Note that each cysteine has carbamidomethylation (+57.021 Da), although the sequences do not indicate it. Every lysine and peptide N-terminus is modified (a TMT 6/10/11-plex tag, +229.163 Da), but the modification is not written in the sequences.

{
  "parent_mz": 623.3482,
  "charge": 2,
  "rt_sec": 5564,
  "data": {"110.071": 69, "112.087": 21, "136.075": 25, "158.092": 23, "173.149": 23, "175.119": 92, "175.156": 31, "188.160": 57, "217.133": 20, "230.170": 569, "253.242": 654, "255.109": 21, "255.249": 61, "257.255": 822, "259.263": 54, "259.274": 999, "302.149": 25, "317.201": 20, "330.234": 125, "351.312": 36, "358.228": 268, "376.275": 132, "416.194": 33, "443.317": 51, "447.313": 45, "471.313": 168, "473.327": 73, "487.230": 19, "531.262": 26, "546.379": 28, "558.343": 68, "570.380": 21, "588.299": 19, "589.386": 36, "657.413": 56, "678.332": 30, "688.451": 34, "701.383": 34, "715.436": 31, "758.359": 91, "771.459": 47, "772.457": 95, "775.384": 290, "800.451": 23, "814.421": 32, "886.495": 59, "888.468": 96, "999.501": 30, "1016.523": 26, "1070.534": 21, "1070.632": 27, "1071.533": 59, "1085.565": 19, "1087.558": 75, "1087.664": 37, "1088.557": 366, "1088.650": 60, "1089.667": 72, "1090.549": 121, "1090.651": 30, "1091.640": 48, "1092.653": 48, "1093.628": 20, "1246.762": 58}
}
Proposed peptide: QLPFGNANR
Confidence: very high
Other possibilities: none
PTMs: only the fixed ones
Calculated monoisotopic mass: 1244.6829 Da
Precursor mass error: -0.8 ppm
Peak assignments: 230.170 (tag ion) | 775.384 (y7) | 358.228 (b1) | 471.313 (b2) | 330.234 (a1) | 888.468 (y8) | 772.457 (b5) | 175.119 (y1) | 758.359 (y7-NH3) | 886.495 (b6) | 443.317 (a2) | 416.194 (int(PFGN)) | 715.436 (b4) | 678.332 (y6) | 531.262 (y5) | 302.149 (int(PFG)) | 158.092 (y1-NH3) | 112.087 (Imm-R-NH3) | 487.230 (int(PFGNA))

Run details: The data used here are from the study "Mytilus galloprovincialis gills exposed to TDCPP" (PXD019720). The analysed material came from Mytilus galloprovincialis. Conditions of this sample: run type: fraction series; material: gills; mixed conditions: control, solvent control (acetone) and TDCPP 10 µg/L at 7 and 28 days; extract: high pH reversed-phase peptide fraction; fraction: fraction 7. The digesting enzyme was trypsin. Data were collected on LTQ Orbitrap Elite.